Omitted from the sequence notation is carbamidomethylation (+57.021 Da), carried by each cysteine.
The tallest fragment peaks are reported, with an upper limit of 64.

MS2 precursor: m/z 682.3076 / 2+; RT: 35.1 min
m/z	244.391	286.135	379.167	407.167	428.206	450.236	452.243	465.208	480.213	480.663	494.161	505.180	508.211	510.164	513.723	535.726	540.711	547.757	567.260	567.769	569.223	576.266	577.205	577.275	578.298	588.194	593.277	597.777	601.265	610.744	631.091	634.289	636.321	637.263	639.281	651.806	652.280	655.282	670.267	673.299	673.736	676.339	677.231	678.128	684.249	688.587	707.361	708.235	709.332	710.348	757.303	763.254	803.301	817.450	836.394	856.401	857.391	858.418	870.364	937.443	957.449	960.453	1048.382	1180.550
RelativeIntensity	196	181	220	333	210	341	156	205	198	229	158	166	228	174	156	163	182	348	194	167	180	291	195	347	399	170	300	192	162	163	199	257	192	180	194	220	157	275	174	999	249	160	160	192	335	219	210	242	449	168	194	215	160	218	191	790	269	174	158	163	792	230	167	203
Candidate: PDGHTFMQAGFR
Probability: 0.99
Mods: none
Formula: C60H86N18O17S
Theoretical neutral mass: 1362.6139 Da
Precursor mass error: -9.7 ppm
Share of listed intensity explained: 38%
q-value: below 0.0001
Peptide ends: one end was not made by the enzyme
Peak assignments:
450.24  y4
578.30  y5
709.33  y6
856.40  y7
957.45  y8
547.76  y9²⁺
576.27  y10²⁺
407.17  b4
508.21  b5
655.28  b6
567.26  y10-H2O²⁺
637.26  b6-H2O
379.17  a4
480.21  a5
673.30  precursor-H2O²⁺

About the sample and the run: Sample details: organism: Macaca fascicularis; material: sperm. Proteolysis was carried out with trypsin. Measurements were performed with timsTOF Pro as the instrument.